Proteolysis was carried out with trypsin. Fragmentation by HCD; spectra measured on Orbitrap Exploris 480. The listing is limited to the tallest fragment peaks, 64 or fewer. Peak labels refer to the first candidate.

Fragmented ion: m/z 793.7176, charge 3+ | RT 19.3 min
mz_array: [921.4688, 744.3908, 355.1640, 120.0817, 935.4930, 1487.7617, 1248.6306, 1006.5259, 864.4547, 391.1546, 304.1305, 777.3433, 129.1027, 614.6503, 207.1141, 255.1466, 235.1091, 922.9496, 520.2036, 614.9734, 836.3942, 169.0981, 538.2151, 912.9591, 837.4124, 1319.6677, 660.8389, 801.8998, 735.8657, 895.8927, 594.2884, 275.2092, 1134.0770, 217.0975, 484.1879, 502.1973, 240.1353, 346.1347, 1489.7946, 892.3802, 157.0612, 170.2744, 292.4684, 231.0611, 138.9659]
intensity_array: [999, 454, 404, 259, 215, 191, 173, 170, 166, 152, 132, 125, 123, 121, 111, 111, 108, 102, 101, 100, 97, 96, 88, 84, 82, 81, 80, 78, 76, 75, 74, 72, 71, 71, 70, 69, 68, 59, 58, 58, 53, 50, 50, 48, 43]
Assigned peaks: y2 (275.2092); y8 (864.4547); y9 (935.4930); y10 (1006.5259); y13 (1248.6306); y14 (1319.6677); y16 (1487.7617); y16^2 (744.3908); y17^2 (801.8998); y18^2 (837.4124); y20^2 (921.4688); b2 (235.1091); b5 (538.2151); b8 (777.3433); b9 (892.3802); y1-18 (129.1027); y16-17^2 (735.8657); y20-17^2 (912.9591); b2-18 (217.0975); b3-18 (304.1305); b4-18 (391.1546); b5-18 (520.2036); a2 (207.1141); internal-PA (169.0981); internal-PAA (240.1353); internal-PAAD (355.1640); F immonium (120.0817)
Best match: FSSSEPAADPAAGNAAAGNAAFEKK
Match confidence: 0.90
Close rivals: none
Modified residues: none | Calculated mass: 2378.1139 Da | Mass error: +7.2 ppm | Matched intensity: 78% | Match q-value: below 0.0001 | Source protein: Uncharacterized protein (C3Y92_04460, A0A4P6HQ51) | Position in protein: 27-51 | Residues whose order the peaks leave open: F1-S2, S3-E5, P6-A7, P10-A11, G13-A15, G18-E23